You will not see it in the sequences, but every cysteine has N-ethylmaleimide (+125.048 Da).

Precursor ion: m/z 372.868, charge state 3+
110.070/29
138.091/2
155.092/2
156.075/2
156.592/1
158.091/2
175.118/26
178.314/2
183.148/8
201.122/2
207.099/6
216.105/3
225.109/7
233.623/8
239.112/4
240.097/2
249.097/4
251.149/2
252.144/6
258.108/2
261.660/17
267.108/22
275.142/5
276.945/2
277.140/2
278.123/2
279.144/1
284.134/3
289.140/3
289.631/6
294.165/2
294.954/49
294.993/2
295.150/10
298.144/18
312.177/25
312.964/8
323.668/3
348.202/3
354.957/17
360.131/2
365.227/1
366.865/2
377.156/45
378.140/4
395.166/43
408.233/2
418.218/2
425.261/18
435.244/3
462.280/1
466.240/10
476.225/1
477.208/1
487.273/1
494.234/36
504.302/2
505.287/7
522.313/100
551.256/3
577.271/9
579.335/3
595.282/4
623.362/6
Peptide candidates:
1. HEQVTPIHR [99%]
Modifications: none
Share of listed intensity explained: 75%
Backbone bonds with an ion: 7 of 8
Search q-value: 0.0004
Neutral mass: 1115.582 Da
Assignments:
522.313	y4
377.156	b3-H2O
395.166	b3
494.234	b4
110.070	imm H
175.118	y1
312.177	y2
267.108	b2
298.144	b5^2
425.261	y3
261.660	y4^2
466.240	a4
295.150	y2-NH3
577.271	b5-H2O
505.287	y4-NH3
289.631	b5-NH3^2
623.362	y5
239.112	a2
249.097	b2-H2O
595.282	b5
378.140	b3-NH3
348.202	PIH internal
289.140	b5-H2O^2
294.165	y2-H2O
251.149	IH internal
240.097	EQ-H2O internal
158.091	y1-NH3
201.122	VT internal
258.108	EQ internal
408.233	y3-NH3
366.865	p-H2O^3
504.302	y4-H2O
156.592	y2^2
477.208	b4-NH3
476.225	b4-H2O

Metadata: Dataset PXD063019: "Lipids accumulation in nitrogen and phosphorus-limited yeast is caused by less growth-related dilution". The study covers Yarrowia lipolytica and Rhodotorula toruloides. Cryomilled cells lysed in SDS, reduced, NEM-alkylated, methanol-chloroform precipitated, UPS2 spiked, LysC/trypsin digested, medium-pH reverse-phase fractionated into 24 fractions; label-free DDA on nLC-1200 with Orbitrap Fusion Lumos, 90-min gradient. The peptides result from digestion with trypsin. Fragmentation method: HCD.